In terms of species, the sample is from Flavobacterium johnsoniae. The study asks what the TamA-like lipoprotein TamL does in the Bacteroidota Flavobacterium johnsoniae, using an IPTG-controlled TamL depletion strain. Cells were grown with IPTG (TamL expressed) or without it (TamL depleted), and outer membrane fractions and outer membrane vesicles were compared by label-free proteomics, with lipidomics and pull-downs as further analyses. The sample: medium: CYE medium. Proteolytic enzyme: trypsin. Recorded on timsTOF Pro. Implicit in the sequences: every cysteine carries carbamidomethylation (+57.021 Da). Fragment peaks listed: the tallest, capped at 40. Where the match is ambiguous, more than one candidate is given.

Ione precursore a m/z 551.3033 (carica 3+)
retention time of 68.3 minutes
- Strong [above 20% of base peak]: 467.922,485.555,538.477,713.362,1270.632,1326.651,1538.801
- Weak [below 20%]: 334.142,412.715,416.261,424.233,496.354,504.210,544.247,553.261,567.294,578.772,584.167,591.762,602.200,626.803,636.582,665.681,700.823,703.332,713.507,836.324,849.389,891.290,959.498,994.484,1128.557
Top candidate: ILVGLGFEREDFTR - 0.90
Modified residues: none
Precursor error: +9.1 ppm
Intensity explained: 52%
Bonds covered: 4 of 13
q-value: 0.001
Peak assignments: 1326.651 y11, 713.362 y12^2, 1538.801 y13, 334.142 internal GFE, 578.772 y9^2, 496.354 b5, 626.803 y10-17^2